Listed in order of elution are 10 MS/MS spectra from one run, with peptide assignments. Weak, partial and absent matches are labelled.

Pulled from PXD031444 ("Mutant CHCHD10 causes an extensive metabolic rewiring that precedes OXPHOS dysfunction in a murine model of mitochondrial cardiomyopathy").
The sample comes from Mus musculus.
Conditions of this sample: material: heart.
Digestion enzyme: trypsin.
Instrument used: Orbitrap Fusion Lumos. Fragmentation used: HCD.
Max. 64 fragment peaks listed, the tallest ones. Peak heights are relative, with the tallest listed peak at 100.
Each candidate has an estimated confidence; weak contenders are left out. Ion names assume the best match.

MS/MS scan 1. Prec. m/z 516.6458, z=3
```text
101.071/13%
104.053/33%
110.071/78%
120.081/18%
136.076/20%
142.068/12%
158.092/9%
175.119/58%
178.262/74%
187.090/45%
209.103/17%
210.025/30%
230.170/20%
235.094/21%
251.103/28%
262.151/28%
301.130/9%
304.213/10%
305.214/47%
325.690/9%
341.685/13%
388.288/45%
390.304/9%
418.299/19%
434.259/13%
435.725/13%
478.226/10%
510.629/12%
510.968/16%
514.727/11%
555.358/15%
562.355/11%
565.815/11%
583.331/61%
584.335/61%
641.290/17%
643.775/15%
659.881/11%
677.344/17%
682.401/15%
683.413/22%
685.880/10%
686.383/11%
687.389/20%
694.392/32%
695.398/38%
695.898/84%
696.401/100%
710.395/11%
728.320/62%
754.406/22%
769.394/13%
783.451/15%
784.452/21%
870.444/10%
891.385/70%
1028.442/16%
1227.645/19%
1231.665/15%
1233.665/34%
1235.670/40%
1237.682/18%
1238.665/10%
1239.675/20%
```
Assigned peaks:
175.119	y1 +R
304.213	y2^2+ +K[+304.2071]
565.815	y6^2+
418.299	b1 +[+304.2071]-I
555.358	b2 +H
683.413	b3 +Q
158.092	y1-NH3
390.304	a1
510.968	p-NH3^3+
101.071	imm Q
110.071	imm H
305.214	whole tag
Candidates, best first:
* [+304.2071]-IHQEEK[+304.2071]R: 90%

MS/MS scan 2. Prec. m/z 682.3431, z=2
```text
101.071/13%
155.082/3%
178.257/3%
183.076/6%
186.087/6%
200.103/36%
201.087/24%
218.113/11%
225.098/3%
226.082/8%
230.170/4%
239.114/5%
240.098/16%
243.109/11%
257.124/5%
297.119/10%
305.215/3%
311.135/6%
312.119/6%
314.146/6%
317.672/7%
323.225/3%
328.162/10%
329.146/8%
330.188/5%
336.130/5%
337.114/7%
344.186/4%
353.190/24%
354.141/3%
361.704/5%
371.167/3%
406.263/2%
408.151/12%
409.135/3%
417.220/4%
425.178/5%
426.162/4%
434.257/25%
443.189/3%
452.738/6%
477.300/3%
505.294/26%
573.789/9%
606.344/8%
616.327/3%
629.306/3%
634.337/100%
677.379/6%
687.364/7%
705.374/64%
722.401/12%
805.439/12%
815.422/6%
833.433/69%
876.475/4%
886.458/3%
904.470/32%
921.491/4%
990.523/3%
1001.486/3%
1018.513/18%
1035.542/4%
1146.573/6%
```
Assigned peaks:
218.113	y2 +QA
434.257	b1 +[+304.2071]-E
505.294	b2 +A
634.337	b3 +E
705.374	b4 +A
833.433	b5 +Q
904.470	b6 +A
1018.513	b7 +N
1146.573	b8 +Q
200.103	y2-H2O
201.087	y2-NH3
328.162	y3-H2O
329.146	y3-NH3
443.189	y4-NH3
616.327	b3-H2O
687.364	b4-H2O
815.422	b5-H2O
886.458	b6-H2O
1001.486	b7-NH3
406.263	a1
477.300	a2
606.344	a3
677.379	a4
805.439	a5
876.475	a6
990.523	a7
186.087	internal AN
243.109	internal NQ
257.124	internal QQ
314.146	internal QAN
371.167	internal NQQ
101.071	imm Q
305.215	whole tag
Candidates, best first:
* [+304.2071]-EAEAQANQQA: 99%

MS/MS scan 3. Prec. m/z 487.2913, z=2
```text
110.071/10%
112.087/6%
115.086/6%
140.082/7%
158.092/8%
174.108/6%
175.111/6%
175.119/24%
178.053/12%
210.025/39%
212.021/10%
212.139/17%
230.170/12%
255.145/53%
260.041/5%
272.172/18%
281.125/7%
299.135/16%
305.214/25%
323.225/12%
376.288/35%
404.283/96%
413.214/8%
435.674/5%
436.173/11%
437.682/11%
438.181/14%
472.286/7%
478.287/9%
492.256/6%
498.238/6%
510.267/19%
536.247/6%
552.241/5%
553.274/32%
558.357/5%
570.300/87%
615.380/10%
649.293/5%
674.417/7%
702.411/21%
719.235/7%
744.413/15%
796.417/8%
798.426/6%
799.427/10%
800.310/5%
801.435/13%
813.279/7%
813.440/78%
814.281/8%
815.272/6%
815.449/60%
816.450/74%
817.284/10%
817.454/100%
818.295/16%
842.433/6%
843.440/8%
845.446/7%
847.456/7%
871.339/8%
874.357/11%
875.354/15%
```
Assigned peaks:
175.119	y1 +R
272.172	y2 +P
570.300	y6
404.283	b1 +[+304.2071]-V
558.357	b3 +PG
615.380	b4 +G
702.411	b5 +S
158.092	y1-NH3
255.145	y2-NH3
553.274	y6-NH3
376.288	a1
674.417	a5
478.287	p-H2O^2+
299.135	internal PGGS
112.087	imm R-NH3
305.214	whole tag
Candidates, best first:
* [+304.2071]-VPGGSPR: 99%

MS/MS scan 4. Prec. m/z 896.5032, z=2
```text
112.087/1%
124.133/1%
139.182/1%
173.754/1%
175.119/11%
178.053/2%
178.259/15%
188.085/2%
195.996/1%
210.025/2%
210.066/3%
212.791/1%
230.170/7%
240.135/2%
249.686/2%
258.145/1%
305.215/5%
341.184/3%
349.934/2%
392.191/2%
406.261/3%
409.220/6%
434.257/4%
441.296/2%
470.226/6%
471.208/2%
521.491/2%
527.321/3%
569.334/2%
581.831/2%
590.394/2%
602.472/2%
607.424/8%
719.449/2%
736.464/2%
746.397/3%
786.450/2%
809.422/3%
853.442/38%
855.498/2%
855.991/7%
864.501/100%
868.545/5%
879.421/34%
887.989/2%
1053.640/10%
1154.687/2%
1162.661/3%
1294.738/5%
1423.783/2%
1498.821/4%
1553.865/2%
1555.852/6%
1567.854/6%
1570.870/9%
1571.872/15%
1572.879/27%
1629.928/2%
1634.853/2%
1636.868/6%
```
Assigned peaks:
175.119	y1 +R
607.424	y2 +K[+304.2071]
736.464	y3 +E
1053.640	y6 +AFV
527.321	y6^2+
1154.687	y7 +T
434.257	b1 +[+304.2071]-E
590.394	y2-NH3
569.334	y7-NH3^2+
1294.738	y9-CH4SO
746.397	b5-CH4SO
406.261	a1
864.501	p-CH4SO^2+
887.989	p-NH3^2+
112.087	imm R-NH3
305.215	whole tag
Candidates, best first:
* [+304.2071]-EGM[+15.9949]TAFVEK[+304.2071]R: 90%

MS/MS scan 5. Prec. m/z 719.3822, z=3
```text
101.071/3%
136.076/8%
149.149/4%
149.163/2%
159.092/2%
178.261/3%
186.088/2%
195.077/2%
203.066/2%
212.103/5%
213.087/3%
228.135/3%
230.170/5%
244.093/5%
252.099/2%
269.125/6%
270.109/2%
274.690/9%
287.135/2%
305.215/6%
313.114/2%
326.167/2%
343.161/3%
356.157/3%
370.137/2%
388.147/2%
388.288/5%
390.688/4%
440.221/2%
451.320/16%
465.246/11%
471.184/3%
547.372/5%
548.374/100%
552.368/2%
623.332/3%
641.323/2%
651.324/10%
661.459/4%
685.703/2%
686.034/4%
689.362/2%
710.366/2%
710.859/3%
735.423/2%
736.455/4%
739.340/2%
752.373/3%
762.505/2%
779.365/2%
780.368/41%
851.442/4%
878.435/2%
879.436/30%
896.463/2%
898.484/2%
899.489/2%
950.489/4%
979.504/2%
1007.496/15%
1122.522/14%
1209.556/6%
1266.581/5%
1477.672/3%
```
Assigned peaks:
451.320	y1 +K[+304.2071]
548.374	y2 +P
274.690	y2^2+
661.459	y3 +I
762.505	y4 +T
465.246	b1 +[+304.2071]-C[+57.0215]
651.324	b2 +W
780.368	b3 +E
879.436	b4 +V
1007.496	b5 +Q
1122.522	b6 +D
1209.556	b7 +S
1266.581	b8 +G
1477.672	b10-H2O
623.332	a2
752.373	a3
851.442	a4
979.504	a5
186.088	internal GQ
203.066	internal DS
228.135	internal VQ
244.093	internal QD
269.125	internal GQT-H2O
287.135	internal GQT
343.161	internal VQD
388.147	internal QDSG
101.071	imm Q
159.092	imm W
305.215	whole tag
Candidates, best first:
* [+304.2071]-C[+57.0215]WEVQDSGQTIPK[+304.2071]: 99%

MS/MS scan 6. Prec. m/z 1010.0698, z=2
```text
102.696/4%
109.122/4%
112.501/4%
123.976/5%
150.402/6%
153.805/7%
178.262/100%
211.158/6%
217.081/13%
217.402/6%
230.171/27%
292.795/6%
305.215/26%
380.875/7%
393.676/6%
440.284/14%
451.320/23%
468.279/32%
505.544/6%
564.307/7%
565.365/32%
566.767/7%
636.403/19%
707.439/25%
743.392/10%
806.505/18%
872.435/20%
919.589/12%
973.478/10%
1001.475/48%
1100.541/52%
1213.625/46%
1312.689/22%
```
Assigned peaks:
451.320	y1 +K[+304.2071]
565.365	y2 +N
636.403	y3 +A
707.439	y4 +A
806.505	y5 +V
919.589	y6 +L
468.279	b1 +[+304.2071]-Y
743.392	b4 +SST
872.435	b5 +E
1001.475	b6 +E
1100.541	b7 +V
1213.625	b8 +L
1312.689	b9 +V
440.284	a1
973.478	a6
305.215	whole tag
Candidates, best first:
* [+304.2071]-YSSTEEVLVAANK[+304.2071]: 99%

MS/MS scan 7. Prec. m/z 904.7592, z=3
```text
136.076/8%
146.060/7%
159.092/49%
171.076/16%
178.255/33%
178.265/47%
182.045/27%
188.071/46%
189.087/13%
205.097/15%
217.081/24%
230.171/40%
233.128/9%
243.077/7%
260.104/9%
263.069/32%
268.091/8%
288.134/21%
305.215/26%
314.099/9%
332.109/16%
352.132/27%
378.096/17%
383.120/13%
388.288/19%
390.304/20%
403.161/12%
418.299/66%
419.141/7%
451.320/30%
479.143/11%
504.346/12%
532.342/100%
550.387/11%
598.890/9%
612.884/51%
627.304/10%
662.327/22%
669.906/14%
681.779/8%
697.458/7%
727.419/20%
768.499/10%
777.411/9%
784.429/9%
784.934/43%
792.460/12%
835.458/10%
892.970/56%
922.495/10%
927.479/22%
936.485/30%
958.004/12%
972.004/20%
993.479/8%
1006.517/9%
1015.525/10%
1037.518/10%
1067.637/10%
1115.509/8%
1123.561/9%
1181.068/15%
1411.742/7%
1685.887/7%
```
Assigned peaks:
205.097	y1 +W
352.132	y2 +M[+15.9949]
418.299	b1 +[+304.2071]-L
532.342	b2 +N
792.460	b4 +PY
612.884	b5^2+ +K[+304.2071]
669.906	b6^2+ +N
727.419	b7^2+ +D
784.934	b8^2+ +D
835.458	b9^2+ +T
892.970	b10^2+ +D
936.485	b11^2+ +S
972.004	b12^2+ +A
1015.525	b13^2+ +S
1123.561	b15^2+ +TD
1181.068	b16^2+ +D
288.134	y2-CH4SO
403.161	y3-CH4SO
927.479	b11-H2O^2+
1006.517	b13-H2O^2+
390.304	a1
504.346	a2
171.076	internal ST-H2O
189.087	internal ST
217.081	internal DT
263.069	internal DM[+15.9949]
314.099	internal DDT-H2O
332.109	internal DDT
378.096	internal DDM[+15.9949]
419.141	internal DTDS
479.143	internal TDDM[+15.9949]
777.411	internal K[+304.2071]NDD
922.495	internal PYK[+304.2071]ND
1037.518	internal PYK[+304.2071]NDD
136.076	imm Y
159.092	imm W
305.215	whole tag
Candidates, best first:
* [+304.2071]-LNPYK[+304.2071]NDDTDSASTDDM[+15.9949]W: 99%

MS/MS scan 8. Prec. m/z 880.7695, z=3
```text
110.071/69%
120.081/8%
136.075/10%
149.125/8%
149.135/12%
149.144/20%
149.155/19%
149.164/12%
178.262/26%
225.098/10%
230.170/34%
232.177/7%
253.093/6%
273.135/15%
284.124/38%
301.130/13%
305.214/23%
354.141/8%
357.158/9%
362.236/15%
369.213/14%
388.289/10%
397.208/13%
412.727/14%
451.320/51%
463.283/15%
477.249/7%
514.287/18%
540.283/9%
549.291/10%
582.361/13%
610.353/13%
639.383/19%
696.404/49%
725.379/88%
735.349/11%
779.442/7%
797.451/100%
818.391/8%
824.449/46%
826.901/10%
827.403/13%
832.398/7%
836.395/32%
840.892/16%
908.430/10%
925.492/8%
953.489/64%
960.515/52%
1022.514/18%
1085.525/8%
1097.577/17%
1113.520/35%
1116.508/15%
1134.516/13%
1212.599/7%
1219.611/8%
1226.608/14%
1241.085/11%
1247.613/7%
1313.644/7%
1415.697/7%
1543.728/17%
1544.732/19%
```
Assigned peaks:
451.320	y1 +K[+304.2071]
582.361	y2 +M
639.383	y3 +G
696.404	y4 +G
797.451	y5 +T
960.515	y6 +Y
1097.577	y7 +H
549.291	y7^2+
1212.599	y8 +D
1313.644	y9 +T
362.236	b1 +[+304.2071]-G
463.283	b2 +T
610.353	b3 +F
725.379	b4 +D
824.449	b5 +V
953.489	b6 +E
1113.520	b7 +C[+57.0215]
1226.608	b8 +L
1543.728	b11 +TTD
840.892	b12^2+ +H
779.442	y5-H2O
540.283	y7-H2O^2+
925.492	a6
1085.525	a7
225.098	internal DH-CO
253.093	internal DH
273.135	internal HY-CO
301.130	internal HY
354.141	internal TDH
110.071	imm H
120.081	imm F
136.075	imm Y
305.214	whole tag
1544.732	b11 isotope
Candidates, best first:
* [+304.2071]-GTFDVEC[+57.0215]LTTDHYTGGMK[+304.2071]: 99%

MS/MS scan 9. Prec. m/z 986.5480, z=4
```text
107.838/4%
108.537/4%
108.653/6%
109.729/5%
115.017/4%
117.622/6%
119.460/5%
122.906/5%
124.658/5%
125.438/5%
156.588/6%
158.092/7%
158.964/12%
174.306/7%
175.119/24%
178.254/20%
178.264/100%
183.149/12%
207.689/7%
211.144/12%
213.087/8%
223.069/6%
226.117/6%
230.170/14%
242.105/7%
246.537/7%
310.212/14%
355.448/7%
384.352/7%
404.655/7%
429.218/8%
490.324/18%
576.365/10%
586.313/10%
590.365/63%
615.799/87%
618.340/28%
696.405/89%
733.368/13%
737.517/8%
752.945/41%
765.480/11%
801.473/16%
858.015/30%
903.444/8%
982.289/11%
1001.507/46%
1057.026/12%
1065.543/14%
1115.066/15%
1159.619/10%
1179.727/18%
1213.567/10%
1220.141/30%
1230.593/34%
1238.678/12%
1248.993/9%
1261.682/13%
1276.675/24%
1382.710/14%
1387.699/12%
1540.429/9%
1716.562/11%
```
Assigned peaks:
175.119	y1 +R
618.340	y6
733.368	y7 +D
1230.593	y11
615.799	y11^2+
903.444	y16^2+
1001.507	y18^2+ +PV
1065.543	y19^2+ +Q
1115.066	y20^2+ +V
1220.141	y22^2+ +PL
1276.675	y23^2+ +L
1382.710	y25^2+ +PD
737.517	b1 +[+304.2071]-K[+304.2071]
490.324	b3^2+ +LE
1179.727	b5 +AE
590.365	b5^2+
696.405	b7^2+ +PD
752.945	b8^2+ +L
801.473	b9^2+ +P
858.015	b10^2+ +L
158.092	y1-NH3
1213.567	y11-NH3
1057.026	y19-NH3^2+
982.289	p-NH3^4+
183.149	internal LP-CO
211.144	internal LP
213.087	internal PD
226.117	internal QP
310.212	internal PLV
Candidates, best first:
* [+304.2071]-K[+304.2071]LEAEPDLPLVQPVFITVDPERDDVAAMAR: 90%

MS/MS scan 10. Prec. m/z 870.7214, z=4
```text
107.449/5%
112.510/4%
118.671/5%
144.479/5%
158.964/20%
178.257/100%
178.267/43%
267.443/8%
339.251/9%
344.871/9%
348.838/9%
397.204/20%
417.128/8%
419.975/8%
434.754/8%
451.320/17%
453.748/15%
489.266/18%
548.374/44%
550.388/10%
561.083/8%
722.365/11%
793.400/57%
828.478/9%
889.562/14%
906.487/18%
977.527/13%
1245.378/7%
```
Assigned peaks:
451.320	y1 +K[+304.2071]
548.374	y2 +P
722.365	b5
793.400	b6 +A
906.487	b7 +I
977.527	b8 +A
Candidates, best first:
* [+304.2071]-SGTDGAIALTGVDEAYPLEEFQHLLPK[+304.2071]: 60%